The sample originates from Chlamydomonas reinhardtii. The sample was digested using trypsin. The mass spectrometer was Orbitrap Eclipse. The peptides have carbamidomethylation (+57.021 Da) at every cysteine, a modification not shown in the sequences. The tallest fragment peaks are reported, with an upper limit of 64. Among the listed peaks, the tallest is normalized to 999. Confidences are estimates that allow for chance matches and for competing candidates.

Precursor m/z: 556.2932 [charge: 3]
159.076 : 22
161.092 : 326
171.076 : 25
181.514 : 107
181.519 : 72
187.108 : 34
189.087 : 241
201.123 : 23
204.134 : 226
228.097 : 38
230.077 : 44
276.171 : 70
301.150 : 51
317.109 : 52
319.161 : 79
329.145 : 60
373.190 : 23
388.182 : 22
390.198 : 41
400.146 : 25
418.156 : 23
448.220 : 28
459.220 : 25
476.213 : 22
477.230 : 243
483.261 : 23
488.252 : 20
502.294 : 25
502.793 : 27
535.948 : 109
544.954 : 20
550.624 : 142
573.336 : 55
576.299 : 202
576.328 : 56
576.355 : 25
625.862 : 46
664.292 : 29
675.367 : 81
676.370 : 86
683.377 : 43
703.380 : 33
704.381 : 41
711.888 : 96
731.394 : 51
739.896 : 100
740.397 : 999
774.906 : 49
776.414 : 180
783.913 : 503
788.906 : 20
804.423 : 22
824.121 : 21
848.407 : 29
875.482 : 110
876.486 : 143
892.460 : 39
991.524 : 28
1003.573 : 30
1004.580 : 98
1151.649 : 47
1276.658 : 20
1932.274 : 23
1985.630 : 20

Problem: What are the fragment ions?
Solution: 204.134 [y2 +GK]; 319.161 [y3 +D]; 390.198 [y4 +A]; 477.230 [y5 +S]; 576.299 [y6 +V]; 675.367 [y7 +V]; 776.414 [y8 +T]; 875.482 [y9 +V]; 1003.573 [y10 +K]; 502.294 [y10^2]; 739.896 [y15^2]; 189.087 [b2 +TS]; 418.156 [b5 +GGD]; 664.292 [b7 +VF]; 187.108 [y2-17]; 301.150 [y3-18]; 459.220 [y5-18]; 171.076 [b2-18]; 228.097 [b3-18]; 400.146 [b5-18]; 388.182 [b8-17^2]; 161.092 [a2]; 159.076 [int(SA)]; 201.123 [int(VT)]; 230.077 [int(GGD)]; 276.171 [int(FK)]; 317.109 [int(SGGD)]; 329.145 [int(GGDV)]; 502.793 [y10^2 M+1]

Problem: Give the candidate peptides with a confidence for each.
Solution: TSGGDVFKVTVVSADGK - 99%

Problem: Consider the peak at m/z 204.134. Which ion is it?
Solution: m/z 204.134 is labelled y2, which refers to the last 2 residues (GK), charge 1+.

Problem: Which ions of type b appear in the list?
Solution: b2, b5 and b7.

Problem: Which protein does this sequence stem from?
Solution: Dynein alpha chain, flagellar outer arm (ODA11, Q39610), residues 465 to 481; it is shared, with other genes numbering 1.